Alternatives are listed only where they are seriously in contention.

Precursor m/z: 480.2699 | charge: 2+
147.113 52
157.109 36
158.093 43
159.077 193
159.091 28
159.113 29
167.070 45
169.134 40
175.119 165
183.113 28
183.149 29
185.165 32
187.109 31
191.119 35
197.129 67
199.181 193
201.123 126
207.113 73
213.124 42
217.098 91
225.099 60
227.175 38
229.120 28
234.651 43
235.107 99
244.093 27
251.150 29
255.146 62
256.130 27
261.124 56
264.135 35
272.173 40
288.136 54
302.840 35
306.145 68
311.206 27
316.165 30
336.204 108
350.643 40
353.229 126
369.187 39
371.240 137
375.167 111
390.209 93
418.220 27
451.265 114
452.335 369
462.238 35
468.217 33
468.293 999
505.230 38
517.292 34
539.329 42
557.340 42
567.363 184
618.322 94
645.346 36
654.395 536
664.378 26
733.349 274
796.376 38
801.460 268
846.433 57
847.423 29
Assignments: b(2) 159.077 | internal SV-CO 159.113 | internal VP-CO 169.134 | internal SV 187.109 | internal VP 197.129 | internal FS-CO 207.113 | internal FS-H2O 217.098 | y(4) 2+ 234.651 | internal FS 235.107 | y(2)-NH3 255.146 | y(2) 272.173 | b(3)-H2O 288.136 | b(3) 306.145 | y(3)-H2O 353.229 | y(3) 371.240 | b(4)-H2O 375.167 | y(4)-NH3 451.265 | y(4) 468.293 | y(5) 567.363 | y(6) 654.395 | y(7) 801.460
Best candidate: SAFSVPVRP (0.99)
Mods: none; Chemical formula: C44H70N12O12; Calculated mass: 958.5236 Da; Precursor error: +1.7 ppm; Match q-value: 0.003; Neutral mass: 958.525 Da; Peptide ends: one end was not made by the enzyme; Residues the ladder does not order: S1-A2, R8-P9

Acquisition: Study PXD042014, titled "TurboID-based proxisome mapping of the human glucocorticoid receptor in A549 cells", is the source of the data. Biological source: Homo sapiens. The sample: strain: A549; material: cells; extract: streptavidin pull-down of biotinylated proteins. Protein digestion was performed with trypsin. Peptides were fragmented with HCD and the spectra were recorded on Q Exactive HF.